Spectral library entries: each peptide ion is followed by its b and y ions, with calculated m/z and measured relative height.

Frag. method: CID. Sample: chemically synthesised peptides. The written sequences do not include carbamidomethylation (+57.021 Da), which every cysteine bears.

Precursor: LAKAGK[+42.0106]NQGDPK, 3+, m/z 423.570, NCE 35
<pre>
157.115 [1%] = b3^2
185.128 [3%] = b2
244.166 [43%] = y2
363.219 [1%] = b7^2
414.714 [1%] = y7^2
416.214 [3%] = y4
513.272 [100%] = b10^2
542.791 [12%] = y10^2
544.273 [1%] = y5
578.309 [7%] = y11^2
611.388 [1%] = b6
</pre>

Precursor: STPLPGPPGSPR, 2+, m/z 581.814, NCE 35
<pre>
286.140 [2%] = b3
305.669 [2%] = y6^2
382.706 [29%] = y8^2
399.224 [19%] = b4
487.775 [100%] = y10^2
496.277 [3%] = b5
538.298 [1%] = y11^2
553.298 [2%] = b6
610.331 [4%] = y6
667.352 [12%] = y7
764.405 [76%] = y8
974.542 [5%] = y10
988.510 [6%] = b11
</pre>

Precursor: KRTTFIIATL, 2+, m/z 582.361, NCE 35
<pre>
233.150 [22%] = y2
285.203 [2%] = b2
304.187 [6%] = y3
374.229 [5%] = b6^2
386.251 [2%] = b3
417.271 [17%] = y4
430.771 [16%] = b7^2
466.290 [36%] = b8^2
487.299 [5%] = b4
516.814 [100%] = b9^2
518.313 [2%] = y9^2
530.355 [2%] = y5
634.367 [6%] = b5
747.451 [37%] = b6
860.535 [55%] = b7
931.572 [42%] = b8
1032.620 [3%] = b9
1035.620 [2%] = y9
</pre>

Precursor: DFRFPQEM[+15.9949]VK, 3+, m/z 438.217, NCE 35
<pre>
261.633 [2%] = y4^2
263.103 [7%] = b2
332.166 [7%] = b5^2
374.189 [13%] = y6^2
393.217 [4%] = y3
396.195 [16%] = b6^2
419.204 [8%] = b3
447.723 [3%] = y7^2
460.717 [2%] = b7^2
522.259 [22%] = y4
525.774 [100%] = y8^2
534.234 [2%] = b8^2
566.272 [12%] = b4
583.769 [2%] = b9^2
599.308 [4%] = y9^2
650.318 [6%] = y5
747.371 [2%] = y6
</pre>

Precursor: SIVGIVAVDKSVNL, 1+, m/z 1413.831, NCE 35
<pre>
470.297 [2%] = b5
560.340 [13%] = y5
569.366 [4%] = b6
640.403 [15%] = b7
675.367 [26%] = y6
739.471 [13%] = b8
774.436 [9%] = y7
845.473 [17%] = y8
854.498 [11%] = b9
944.541 [16%] = y9
982.593 [9%] = b10
1057.625 [2%] = y10
1069.625 [55%] = b11
1114.647 [15%] = y11
1168.694 [51%] = b12
1213.715 [9%] = y12
1282.737 [100%] = b13
1326.799 [4%] = y13
</pre>

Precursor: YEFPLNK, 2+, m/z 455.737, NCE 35
<pre>
147.113 [2%] = y1
261.156 [2%] = y2
293.113 [59%] = b2
309.684 [1%] = y5^2
374.240 [2%] = y3
440.182 [13%] = b3
471.293 [24%] = y4
618.361 [100%] = y5
650.318 [2%] = b5
747.404 [6%] = y6
764.361 [2%] = b6
</pre>

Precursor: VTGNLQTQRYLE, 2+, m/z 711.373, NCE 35
<pre>
261.145 [10%] = y2
372.188 [5%] = b4
424.208 [9%] = y3
469.241 [8%] = y7^2
485.272 [11%] = b5
499.773 [12%] = b9^2
525.783 [4%] = y8^2
580.309 [48%] = y4
581.304 [66%] = b10^2
582.804 [10%] = y9^2
611.315 [21%] = y10^2
613.330 [12%] = b6
637.846 [100%] = b11^2
661.839 [15%] = y11^2
809.415 [49%] = y6
842.437 [9%] = b8
937.474 [43%] = y7
998.538 [32%] = b9
1050.558 [14%] = y8
1161.601 [35%] = b10
1164.601 [4%] = y9
1221.622 [14%] = y10
1274.685 [10%] = b11
</pre>

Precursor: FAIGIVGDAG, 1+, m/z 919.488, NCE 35
<pre>
389.218 [13%] = b4
418.193 [13%] = y5
502.302 [21%] = b5
531.277 [3%] = y6
588.299 [14%] = y7
601.371 [41%] = b6
658.392 [12%] = b7
701.383 [23%] = y8
773.419 [51%] = b8
844.456 [100%] = b9
</pre>

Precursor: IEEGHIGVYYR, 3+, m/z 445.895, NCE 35
<pre>
243.134 [23%] = b2
251.126 [1%] = y3^2
283.632 [1%] = b5^2
338.182 [2%] = y2
340.174 [3%] = b6^2
368.685 [1%] = b7^2
372.177 [1%] = b3
385.713 [5%] = y6^2
418.219 [1%] = b8^2
454.243 [7%] = y7^2
482.754 [7%] = y8^2
501.246 [6%] = y3
547.275 [88%] = y9^2
566.257 [8%] = b5
600.314 [2%] = y4
611.796 [100%] = y10^2
657.336 [13%] = y5
770.420 [3%] = y6
</pre>

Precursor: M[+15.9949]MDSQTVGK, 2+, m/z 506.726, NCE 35
<pre>
202.629 [29%] = y4^2
204.134 [46%] = y2
279.083 [25%] = b2
303.203 [18%] = y3
394.110 [29%] = b3
404.250 [25%] = y4
481.142 [18%] = b4
532.309 [14%] = y5
609.201 [11%] = b5
619.341 [50%] = y6
710.248 [11%] = b6
734.368 [100%] = y7
809.317 [29%] = b7
865.408 [18%] = y8
866.338 [14%] = b8
</pre>